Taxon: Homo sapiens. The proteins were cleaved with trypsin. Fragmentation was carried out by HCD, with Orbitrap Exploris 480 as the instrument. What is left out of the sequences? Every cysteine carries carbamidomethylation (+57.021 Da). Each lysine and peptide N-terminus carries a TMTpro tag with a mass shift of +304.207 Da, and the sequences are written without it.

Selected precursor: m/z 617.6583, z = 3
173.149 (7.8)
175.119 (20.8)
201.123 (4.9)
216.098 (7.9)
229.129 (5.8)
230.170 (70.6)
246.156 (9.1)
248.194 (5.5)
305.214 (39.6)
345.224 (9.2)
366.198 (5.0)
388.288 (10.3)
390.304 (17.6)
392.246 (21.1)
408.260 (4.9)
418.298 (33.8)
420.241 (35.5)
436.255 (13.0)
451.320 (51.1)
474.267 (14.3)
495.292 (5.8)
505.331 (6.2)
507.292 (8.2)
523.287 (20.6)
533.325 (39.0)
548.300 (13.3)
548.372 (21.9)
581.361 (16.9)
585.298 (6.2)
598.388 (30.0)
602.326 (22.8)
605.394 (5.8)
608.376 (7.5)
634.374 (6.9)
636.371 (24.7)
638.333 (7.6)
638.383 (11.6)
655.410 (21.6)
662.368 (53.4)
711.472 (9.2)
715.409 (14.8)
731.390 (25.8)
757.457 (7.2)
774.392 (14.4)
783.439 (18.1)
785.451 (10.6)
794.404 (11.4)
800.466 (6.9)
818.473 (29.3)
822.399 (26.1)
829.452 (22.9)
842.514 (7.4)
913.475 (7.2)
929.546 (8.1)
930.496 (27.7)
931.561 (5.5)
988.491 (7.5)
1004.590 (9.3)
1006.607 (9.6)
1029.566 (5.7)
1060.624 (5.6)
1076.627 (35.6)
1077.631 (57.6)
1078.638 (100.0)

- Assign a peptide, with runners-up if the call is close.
  DLECVTNLQEVAR
Posterior probability: 0.99

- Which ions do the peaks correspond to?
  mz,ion
175.119,y1
229.129,y2-NH3
246.156,y2
305.214,intact tag
345.224,y3
392.246,a1
420.241,b1
474.267,y4
505.331,a2
533.325,b2
585.298,y5-NH3
602.326,y5
634.374,a3
662.368,b3
715.409,y6
794.404,a4
822.399,b4
829.452,y7
913.475,y8-NH3
930.496,y8
1029.566,y9

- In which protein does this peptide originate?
  Lysosomal protective protein (CTSA, P10619), residues 253 to 265.